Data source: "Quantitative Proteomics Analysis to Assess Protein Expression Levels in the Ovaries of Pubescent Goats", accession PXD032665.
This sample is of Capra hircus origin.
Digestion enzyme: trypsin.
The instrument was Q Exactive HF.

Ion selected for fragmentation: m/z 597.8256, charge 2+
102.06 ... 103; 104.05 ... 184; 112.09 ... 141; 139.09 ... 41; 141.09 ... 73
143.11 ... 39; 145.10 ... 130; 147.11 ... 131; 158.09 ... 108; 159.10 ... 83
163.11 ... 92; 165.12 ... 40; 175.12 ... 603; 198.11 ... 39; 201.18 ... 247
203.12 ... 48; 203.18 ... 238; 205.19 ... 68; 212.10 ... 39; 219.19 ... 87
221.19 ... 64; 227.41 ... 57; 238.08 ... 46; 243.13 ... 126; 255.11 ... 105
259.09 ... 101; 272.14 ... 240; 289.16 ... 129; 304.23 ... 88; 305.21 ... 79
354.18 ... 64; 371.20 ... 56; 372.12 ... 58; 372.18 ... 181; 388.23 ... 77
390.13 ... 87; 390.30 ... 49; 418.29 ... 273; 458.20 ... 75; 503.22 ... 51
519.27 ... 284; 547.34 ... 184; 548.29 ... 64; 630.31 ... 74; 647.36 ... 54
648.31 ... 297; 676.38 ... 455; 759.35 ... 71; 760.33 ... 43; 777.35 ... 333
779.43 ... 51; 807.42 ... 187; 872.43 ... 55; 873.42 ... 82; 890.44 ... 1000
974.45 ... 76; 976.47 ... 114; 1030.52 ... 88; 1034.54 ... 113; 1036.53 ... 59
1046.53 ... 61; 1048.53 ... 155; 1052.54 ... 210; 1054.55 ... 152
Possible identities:
1. [iTRAQ8plex]-LEEMVNR [confident, 99%]
Modifications: an iTRAQ 8-plex tag on the N-terminus
Formula: C43[13C]7H87N14[15N]O16S
Calculated mass: 1193.6381 Da
Precursor mass error: -1.2 ppm
Explained intensity: 48%
Cleavages seen: 6 of 6
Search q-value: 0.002
Observed mass: 1193.637 Da
Ions assigned:
102.06	E immonium
104.05	M immonium
112.09	R-NH3 immonium
158.09	y1-NH3
175.12	y1
259.09	EE internal
272.14	y2-NH3
289.16	y2
305.21	tag ion
371.20	y3-NH3
372.12	EEM-H2O internal
388.23	y3
390.13	EEM internal
390.30	a1
418.29	b1
519.27	y4
547.34	b2
630.31	y5-H2O
648.31	y5
676.38	b3
759.35	y6-H2O
760.33	y6-NH3
777.35	y6
779.43	a4
807.42	b4